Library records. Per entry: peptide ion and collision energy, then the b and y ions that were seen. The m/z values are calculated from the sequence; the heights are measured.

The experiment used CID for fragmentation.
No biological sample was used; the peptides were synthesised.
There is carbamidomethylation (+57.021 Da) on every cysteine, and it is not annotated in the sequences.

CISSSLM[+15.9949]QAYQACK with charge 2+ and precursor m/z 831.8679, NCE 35
274.12 8 b2
307.14 15 y2
361.15 15 b3
378.18 26 y3
448.19 13 b4
506.24 41 y4
508.22 5 y8^2
535.22 8 b5
564.76 74 y9^2
608.28 10 y10^2
648.30 8 b6
651.79 69 y11^2
669.30 100 y5
695.31 23 y12^2
740.34 46 y6
751.85 5 y13^2
795.34 23 b7
868.40 36 y7
923.40 10 b8
994.43 23 b9
1015.43 54 y8
1128.52 23 y9
1157.50 23 b10
1215.55 28 y10
1285.56 26 b11
1302.58 31 y11
1356.59 15 b12
1389.61 62 y12
1516.62 15 b13

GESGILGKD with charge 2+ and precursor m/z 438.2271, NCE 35
134.04 13 y1
187.07 37 b2
262.14 11 y2
274.10 16 b3
319.16 95 y3
331.12 3 b4
345.20 11 y7^2
371.71 34 b8^2
409.72 11 y8^2
432.25 100 y4
444.21 16 b5
545.33 11 y5
557.29 68 b6
602.35 18 y6
614.31 8 b7
689.38 84 y7
742.41 53 b8

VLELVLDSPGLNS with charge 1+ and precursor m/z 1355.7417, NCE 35
455.29 3 b4
487.25 15 y5
554.35 10 b5
574.28 13 y6
667.44 9 b6
689.31 4 y7
782.47 7 b7
802.39 13 y8
869.50 37 b8
901.46 4 y9
966.55 4 b9
1014.55 2 y10
1023.57 13 b10
1136.66 66 b11
1143.59 3 y11
1250.70 100 b12

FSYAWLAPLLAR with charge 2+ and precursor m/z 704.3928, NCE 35
235.11 1 b2
246.16 2 y2
359.24 1 y3
398.17 5 b3
469.21 13 b4
470.29 5 y8^2
472.32 1 y4
569.38 80 y5
587.34 3 y10^2
640.41 100 y6
655.29 23 b5
753.50 77 y7
768.37 35 b6
839.41 28 b7
939.58 45 y8
1010.61 11 y9
1049.55 1 b9
1162.63 3 b10
1173.68 2 y10
1233.67 1 b11

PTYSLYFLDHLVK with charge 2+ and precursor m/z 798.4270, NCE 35
246.18 2 y2
359.27 5 y3
362.17 5 b3
449.20 13 b4
496.32 25 y4
517.79 2 y8^2
562.29 14 b5
574.33 3 y9^2
611.35 27 y5
617.85 4 y10^2
619.30 17 b10^2
675.84 21 b11^2
699.38 44 y11^2
724.44 28 y6
725.35 34 b6
749.90 17 y12^2
871.50 66 y7
872.42 30 b7
985.50 8 b8
1034.57 100 y8
1100.53 20 b9
1147.65 21 y9
1234.68 26 y10
1237.59 11 b10
1350.67 13 b11
1397.75 14 y11
1449.74 25 b12
1498.79 1 y12

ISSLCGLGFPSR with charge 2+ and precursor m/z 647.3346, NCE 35
201.12 3 b2
262.15 2 y2
288.16 4 b3
359.20 100 y3
401.24 4 b4
447.22 4 y8^2
503.76 12 y9^2
506.27 36 y4
547.28 18 y10^2
561.27 20 b5
563.29 90 y5
590.79 9 y11^2
618.29 6 b6
676.38 9 y6
731.38 20 b7
733.40 46 y7
788.40 13 b8
893.43 49 y8
935.47 50 b9
1006.51 18 y9
1032.52 1 b10
1093.55 15 y10
1119.55 3 b11
1180.58 4 y11

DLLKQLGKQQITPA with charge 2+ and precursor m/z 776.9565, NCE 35
229.12 3 b2
288.16 9 y3
342.20 6 b3
384.73 3 b7^2
401.24 3 y4
421.74 1 y8^2
470.30 4 b4
478.28 1 y9^2
512.81 3 b9^2
529.30 4 y5
542.31 3 y10^2
576.84 6 b10^2
598.36 14 b5
606.36 6 y11^2
633.38 14 b11^2
657.36 13 y6
662.90 9 y12^2
683.91 58 b12^2
711.44 32 b6
719.44 23 y13^2
732.43 100 b13^2
768.46 42 b7
785.45 3 y7
842.47 15 y8
896.56 8 b8
955.56 9 y9
1024.61 5 b9
1083.62 6 y10
1152.67 4 b10
1211.71 1 y11
1265.76 19 b11
1366.81 29 b12

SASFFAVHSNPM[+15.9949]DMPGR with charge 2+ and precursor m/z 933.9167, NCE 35
329.19 14 y3
460.23 71 y4
575.26 10 y5
579.24 4 y10^2
611.28 4 b6
628.78 20 y11^2
664.30 8 y12^2
710.35 12 b7
737.83 8 y13^2
811.37 6 y14^2
818.35 6 b15^2
819.35 49 y7
846.86 4 b16^2
847.41 49 b8
854.88 10 y15^2
890.40 4 y16^2
1020.42 61 y9
1048.48 22 b10
1157.48 100 y10
1256.55 27 y11
1292.57 4 b12
1327.59 16 y12
1407.60 75 b13
1474.66 12 y13
1538.64 27 b14

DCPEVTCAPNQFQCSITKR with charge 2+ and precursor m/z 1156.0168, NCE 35
404.26 4 y3
502.16 3 b4
517.35 1 y4
601.23 4 b5
604.38 4 y5
689.85 2 y11^2
702.28 3 b6
725.37 2 y12^2
764.41 8 y6
805.38 2 y13^2
855.91 14 y14^2
862.31 2 b7
892.47 8 y7
905.44 17 y15^2
933.34 8 b8
969.96 2 y16^2
1018.49 51 y17^2
1039.54 10 y8
1098.50 100 y18^2
1167.59 3 y9
1272.50 2 b11
1281.64 2 y10
1378.69 63 y11
1419.57 2 b12
1449.73 21 y12
1609.76 12 y13
1710.81 15 y14
1809.87 2 y15

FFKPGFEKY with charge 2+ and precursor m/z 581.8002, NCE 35
182.08 20 y1
260.65 3 b4^2
293.65 10 y4^2
295.14 12 b2
310.18 7 y2
370.68 5 y6^2
423.24 7 b3
427.22 19 b7^2
434.73 19 y7^2
439.22 2 y3
491.26 41 b8^2
508.27 5 y8^2
643.31 2 y5
724.38 7 b6
740.36 100 y6
853.42 27 b7
868.46 33 y7
981.52 13 b8
1015.52 2 y8